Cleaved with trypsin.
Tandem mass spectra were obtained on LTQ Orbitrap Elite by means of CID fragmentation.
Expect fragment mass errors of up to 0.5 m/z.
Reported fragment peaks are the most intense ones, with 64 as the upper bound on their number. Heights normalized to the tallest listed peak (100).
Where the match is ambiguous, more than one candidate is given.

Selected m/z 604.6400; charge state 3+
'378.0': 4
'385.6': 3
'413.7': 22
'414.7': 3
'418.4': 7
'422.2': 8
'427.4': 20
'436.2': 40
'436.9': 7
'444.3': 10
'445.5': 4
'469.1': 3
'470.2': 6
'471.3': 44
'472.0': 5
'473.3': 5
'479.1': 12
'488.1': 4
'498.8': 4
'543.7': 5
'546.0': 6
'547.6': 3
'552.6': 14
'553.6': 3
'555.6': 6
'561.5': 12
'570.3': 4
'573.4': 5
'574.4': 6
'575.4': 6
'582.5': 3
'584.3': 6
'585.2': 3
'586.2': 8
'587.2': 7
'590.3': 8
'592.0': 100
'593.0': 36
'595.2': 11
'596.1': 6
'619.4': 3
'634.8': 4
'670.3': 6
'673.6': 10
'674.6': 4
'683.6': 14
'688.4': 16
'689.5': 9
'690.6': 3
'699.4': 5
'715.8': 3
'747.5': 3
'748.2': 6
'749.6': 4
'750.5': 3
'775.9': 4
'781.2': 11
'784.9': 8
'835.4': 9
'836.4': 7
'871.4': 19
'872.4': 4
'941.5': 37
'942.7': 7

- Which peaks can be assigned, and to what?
  y8(2+): 471.3
b8(2+): 436.2
y8: 941.5
b8-H2O(2+): 427.4
b8: 871.4
y14(3+): 552.6
y10-H2O(2+): 561.5
b6: 673.6
y5: 586.2
y8+i: 942.7
y4: 473.3
b8+i: 872.4
b6+i: 674.6

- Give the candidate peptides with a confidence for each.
  VGDRMNPTPEELTQPK, 99%

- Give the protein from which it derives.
  Uncharacterized protein (BAE27_01000, A0A1E7YRZ1), residues 32 to 47.